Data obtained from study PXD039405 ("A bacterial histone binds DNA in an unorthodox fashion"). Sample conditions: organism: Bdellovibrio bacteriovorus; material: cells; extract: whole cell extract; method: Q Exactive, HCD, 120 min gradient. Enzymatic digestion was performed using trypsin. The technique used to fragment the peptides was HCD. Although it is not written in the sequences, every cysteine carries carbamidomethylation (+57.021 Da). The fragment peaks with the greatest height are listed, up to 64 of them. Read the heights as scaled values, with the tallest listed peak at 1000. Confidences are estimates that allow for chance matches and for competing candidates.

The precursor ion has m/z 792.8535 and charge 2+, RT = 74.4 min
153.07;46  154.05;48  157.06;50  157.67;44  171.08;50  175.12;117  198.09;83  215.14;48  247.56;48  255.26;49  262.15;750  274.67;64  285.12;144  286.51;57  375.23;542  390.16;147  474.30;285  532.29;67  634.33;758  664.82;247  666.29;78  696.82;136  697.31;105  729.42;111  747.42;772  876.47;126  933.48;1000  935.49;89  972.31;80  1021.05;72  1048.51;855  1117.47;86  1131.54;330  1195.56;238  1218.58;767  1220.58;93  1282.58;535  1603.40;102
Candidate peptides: {"SSQSM[+15.9949]DGELCVISR": "secure, 99%"}
Molecular formula: C61H105N19O26S2 | Precursor error: +0.3 ppm | Organism: Bdellovibrio bacteriovorus | Order taken from the database: S1-Q3
Annotated peaks: {"b2-H2O": 157.06, "y1": 175.12, "y2": 262.15, "b3-H2O": 285.12, "y3": 375.23, "b4": 390.16, "y4": 474.30, "y5": 634.33, "y12-H2O++": 696.82, "y12-NH3++": 697.31, "y6-H2O": 729.42, "y6": 747.42, "y7": 876.47, "y8": 933.48, "y9": 1048.51, "y10-CH4SO": 1131.54, "y10": 1195.56, "y11-CH4SO": 1218.58, "y11": 1282.58}